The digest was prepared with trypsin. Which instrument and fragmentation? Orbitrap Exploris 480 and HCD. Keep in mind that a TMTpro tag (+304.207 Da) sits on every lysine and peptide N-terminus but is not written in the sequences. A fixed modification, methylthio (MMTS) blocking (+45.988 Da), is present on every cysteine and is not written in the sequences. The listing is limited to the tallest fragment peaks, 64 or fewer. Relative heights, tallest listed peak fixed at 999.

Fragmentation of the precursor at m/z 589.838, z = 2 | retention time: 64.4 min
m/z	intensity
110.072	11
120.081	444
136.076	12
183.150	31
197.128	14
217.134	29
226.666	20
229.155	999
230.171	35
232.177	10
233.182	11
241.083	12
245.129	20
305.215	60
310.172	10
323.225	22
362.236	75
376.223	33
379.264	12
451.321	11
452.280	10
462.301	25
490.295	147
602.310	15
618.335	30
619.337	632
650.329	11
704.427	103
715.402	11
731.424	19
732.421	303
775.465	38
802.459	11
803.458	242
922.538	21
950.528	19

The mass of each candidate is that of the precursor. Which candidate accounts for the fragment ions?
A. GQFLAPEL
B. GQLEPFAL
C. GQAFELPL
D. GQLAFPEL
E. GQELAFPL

Option E: GQELAFPL. Match counts for b and y ions: 2 for A, 3 for B, 4 for C, 2 for D and 8 for E.

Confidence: firm, 99%
Labelled peaks: 229.155: y2, 619.337: b3, 120.081: Imm-F, 732.421: b4, 803.458: b5, 490.295: b2, 704.427: a4, 362.236: b1, 305.215: whole tag, 775.465: a5, 376.223: y3, 217.134: int. FP-CO, 462.301: a2, 922.538: a6, 245.129: int. FP, 950.528: b6, 602.310: b3-NH3, 715.402: b4-NH3